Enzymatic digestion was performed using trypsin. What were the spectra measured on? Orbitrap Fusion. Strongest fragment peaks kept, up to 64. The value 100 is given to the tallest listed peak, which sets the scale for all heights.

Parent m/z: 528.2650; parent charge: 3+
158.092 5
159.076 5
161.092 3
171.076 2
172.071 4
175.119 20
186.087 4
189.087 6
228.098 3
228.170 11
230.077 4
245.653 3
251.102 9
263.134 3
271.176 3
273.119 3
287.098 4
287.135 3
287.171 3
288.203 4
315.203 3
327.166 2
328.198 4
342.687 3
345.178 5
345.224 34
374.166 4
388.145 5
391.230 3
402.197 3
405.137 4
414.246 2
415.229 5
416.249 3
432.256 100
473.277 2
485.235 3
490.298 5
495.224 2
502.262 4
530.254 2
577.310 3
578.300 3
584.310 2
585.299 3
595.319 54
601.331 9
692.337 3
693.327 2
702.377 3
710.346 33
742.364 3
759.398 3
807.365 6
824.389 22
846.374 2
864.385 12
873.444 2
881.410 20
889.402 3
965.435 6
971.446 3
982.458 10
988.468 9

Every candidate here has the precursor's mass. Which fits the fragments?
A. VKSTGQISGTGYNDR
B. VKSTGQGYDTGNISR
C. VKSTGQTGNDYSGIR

C

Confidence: 99%
Fragment matches: [(158.092, "y1-NH3"), (159.076, "internal-TG"), (161.092, "internal-ST-CO"), (171.076, "internal-ST-H2O"), (172.071, "internal-GN"), (175.119, "y1"), (186.087, "internal-GQ"), (189.087, "internal-ST"), (228.170, "b2"), (230.077, "internal-ND"), (251.102, "internal-YS"), (271.176, "y2-NH3"), (273.119, "internal-TGN"), (287.098, "internal-GND"), (287.135, "internal-TGQ"), (288.203, "y2"), (315.203, "b3"), (328.198, "y3-NH3"), (342.687, "b7-H2O^2"), (345.224, "y3"), (374.166, "internal-STGQ"), (388.145, "internal-TGND"), (414.246, "y4-H2O"), (415.229, "y4-NH3"), (416.249, "b4"), (432.256, "y4"), (473.277, "b5"), (577.310, "y5-H2O"), (584.310, "b6-NH3"), (595.319, "y5"), (601.331, "b6"), (692.337, "y6-H2O"), (702.377, "b7"), (710.346, "y6"), (742.364, "y14^2"), (759.398, "b8"), (807.365, "y7-NH3"), (824.389, "y7"), (864.385, "y8-NH3"), (873.444, "b9"), (881.410, "y8"), (965.435, "y9-NH3"), (971.446, "b10-NH3"), (982.458, "y9"), (988.468, "b10")]